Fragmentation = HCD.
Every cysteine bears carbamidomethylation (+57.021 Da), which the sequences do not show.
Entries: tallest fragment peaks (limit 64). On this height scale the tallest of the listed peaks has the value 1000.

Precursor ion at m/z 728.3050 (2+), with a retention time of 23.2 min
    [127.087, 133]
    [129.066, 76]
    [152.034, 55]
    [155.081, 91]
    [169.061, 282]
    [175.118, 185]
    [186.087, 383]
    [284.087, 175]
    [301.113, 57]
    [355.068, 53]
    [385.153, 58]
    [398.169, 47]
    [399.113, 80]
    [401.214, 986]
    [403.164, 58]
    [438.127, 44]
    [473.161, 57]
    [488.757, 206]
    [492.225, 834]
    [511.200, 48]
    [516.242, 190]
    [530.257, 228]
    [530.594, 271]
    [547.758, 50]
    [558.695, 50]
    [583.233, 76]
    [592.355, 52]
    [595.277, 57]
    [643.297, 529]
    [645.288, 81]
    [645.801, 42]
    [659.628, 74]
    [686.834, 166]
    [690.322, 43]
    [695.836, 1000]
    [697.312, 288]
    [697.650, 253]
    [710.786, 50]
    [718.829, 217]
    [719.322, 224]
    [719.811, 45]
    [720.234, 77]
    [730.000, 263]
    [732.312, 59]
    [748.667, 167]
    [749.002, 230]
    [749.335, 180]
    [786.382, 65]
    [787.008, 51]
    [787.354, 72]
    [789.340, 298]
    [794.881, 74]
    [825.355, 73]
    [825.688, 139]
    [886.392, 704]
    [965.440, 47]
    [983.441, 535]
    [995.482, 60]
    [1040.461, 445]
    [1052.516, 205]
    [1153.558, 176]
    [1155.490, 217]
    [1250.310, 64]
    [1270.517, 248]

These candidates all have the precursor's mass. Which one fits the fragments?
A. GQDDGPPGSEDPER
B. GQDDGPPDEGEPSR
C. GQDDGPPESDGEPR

A = GQDDGPPGSEDPER.

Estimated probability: 99%
Ion assignments: 127.087 is int. GP-CO | 155.081 is int. GP | 169.061 is b2-NH3 | 175.118 is y1 | 186.087 is b2 | 284.087 is b3-NH3 | 301.113 is b3 | 399.113 is b4-NH3 | 401.214 is y3 | 473.161 is b5 | 492.225 is y9^2+ | 516.242 is y4 | 583.233 is int. PPGSED | 645.288 is y5 | 732.312 is y6 | 789.340 is y7 | 886.392 is y8 | 983.441 is y9 | 1040.461 is y10 | 1155.490 is y11 | 1270.517 is y12